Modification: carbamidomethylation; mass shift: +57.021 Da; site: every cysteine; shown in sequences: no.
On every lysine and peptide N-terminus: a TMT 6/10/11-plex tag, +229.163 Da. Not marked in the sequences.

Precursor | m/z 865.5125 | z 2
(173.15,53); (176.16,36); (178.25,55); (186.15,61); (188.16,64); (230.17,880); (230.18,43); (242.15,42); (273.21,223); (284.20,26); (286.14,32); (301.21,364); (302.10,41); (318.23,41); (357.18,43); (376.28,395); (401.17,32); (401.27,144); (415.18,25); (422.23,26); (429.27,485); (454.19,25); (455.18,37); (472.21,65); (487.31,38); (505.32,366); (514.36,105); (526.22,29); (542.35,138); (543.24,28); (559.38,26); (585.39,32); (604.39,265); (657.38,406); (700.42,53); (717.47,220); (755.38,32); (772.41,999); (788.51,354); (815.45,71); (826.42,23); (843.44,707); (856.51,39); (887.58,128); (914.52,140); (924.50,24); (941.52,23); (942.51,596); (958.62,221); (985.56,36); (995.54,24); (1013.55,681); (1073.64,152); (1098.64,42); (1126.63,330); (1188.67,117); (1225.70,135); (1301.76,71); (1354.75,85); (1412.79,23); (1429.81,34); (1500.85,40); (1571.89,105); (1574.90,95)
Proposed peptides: {"AQLDDAVALVEK": "99%"}
Modified residues: only the fixed ones | Calculated mass: 1729.0027 Da | Mass error: +4.4 ppm | Backbone bonds with an ion: 11 of 11 | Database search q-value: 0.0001 | Source protein: Phage shock protein A, PspA (Dhaf_3317, B8G2I5) | Protein's organism: Desulfitobacterium hafniense
Ion assignments: 376.28 y(1), 505.32 y(2), 604.39 y(3), 717.47 y(4), 788.51 y(5), 887.58 y(6), 958.62 y(7), 1073.64 y(8), 1188.67 y(9), 1301.76 y(10), 1429.81 y(11), 301.21 b(1), 429.27 b(2), 542.35 b(3), 657.38 b(4), 772.41 b(5), 843.44 b(6), 942.51 b(7), 1013.55 b(8), 1126.63 b(9), 1225.70 b(10), 1354.75 b(11), 487.31 y(2)-18, 1412.79 y(11)-17, 755.38 b(5)-17, 826.42 b(6)-17, 924.50 b(7)-18, 995.54 b(8)-18, 273.21 a(1), 401.27 a(2), 514.36 a(3), 815.45 a(6), 914.52 a(7), 985.56 a(8), 1098.64 a(9), 856.51 precursor-18^2+, 242.15 int. QL, 284.20 int. VAL, 286.14 int. DAV, 302.10 int. DDA, 357.18 int. QLD, 401.17 int. DDAV, 415.18 int. LDDA, 472.21 int. QLDD, 230.17 intact tag

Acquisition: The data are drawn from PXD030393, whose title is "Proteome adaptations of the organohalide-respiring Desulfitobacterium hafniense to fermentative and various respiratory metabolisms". This sample is of Desulfitobacterium hafniense DCB-2 origin. Sample conditions: strain: DCB-2; material: cells; extract: OFF-Gel peptide fraction; fraction: 01. The proteins had been digested by trypsin. Measured on Orbitrap Fusion Lumos (HCD).